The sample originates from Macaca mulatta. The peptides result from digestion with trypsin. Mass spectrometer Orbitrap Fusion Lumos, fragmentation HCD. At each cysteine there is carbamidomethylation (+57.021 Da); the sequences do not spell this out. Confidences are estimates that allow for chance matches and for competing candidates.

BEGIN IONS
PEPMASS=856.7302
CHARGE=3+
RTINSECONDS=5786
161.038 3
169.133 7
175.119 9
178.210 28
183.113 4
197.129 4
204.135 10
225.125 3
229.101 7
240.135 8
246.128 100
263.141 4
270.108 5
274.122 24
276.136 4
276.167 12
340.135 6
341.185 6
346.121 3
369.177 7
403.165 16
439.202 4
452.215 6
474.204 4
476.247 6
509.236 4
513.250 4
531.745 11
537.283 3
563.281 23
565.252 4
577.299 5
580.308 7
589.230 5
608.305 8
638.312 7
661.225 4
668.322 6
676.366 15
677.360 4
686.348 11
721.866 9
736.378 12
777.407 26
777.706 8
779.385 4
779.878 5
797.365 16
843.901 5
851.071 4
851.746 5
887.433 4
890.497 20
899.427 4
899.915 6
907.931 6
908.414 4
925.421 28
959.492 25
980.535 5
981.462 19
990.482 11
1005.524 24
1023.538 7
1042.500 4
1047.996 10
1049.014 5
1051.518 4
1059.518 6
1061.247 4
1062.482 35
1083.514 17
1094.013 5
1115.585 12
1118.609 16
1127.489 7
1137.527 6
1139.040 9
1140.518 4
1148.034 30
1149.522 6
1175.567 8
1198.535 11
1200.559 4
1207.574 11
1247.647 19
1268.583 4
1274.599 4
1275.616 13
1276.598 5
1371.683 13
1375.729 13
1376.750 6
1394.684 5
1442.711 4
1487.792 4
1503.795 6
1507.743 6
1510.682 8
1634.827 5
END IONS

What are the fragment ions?
a_2 at 246.128; y_20^2 at 1148.034; y_7 at 777.407; b_2 at 274.122; y_9 at 1005.524; y_5 at 563.281; y_8 at 890.497; y_11 at 1247.647; y_19^2 at 1083.514; y_10 at 1118.609; b_3 at 403.165; y_6 at 676.366; y_2 at 276.167; y_17^2 at 990.482; y_18^2 at 1047.996; y_20-H2O^2 at 1139.040; y_1 at 175.119; y_13 at 1503.795; y_4 at 476.247; b_5 at 589.230; b_4 at 474.204; int. CGQ at 346.121

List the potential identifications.
1. CIEADCGQMQKELDLTISAETR	0.99

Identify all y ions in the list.
y1, y2, y4, y5, y6, y7, y8, y9, y10, y11, y13, y17, y18, y19 and y20.

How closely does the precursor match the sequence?
Computed m/z 856.7295, giving +0.9 ppm error.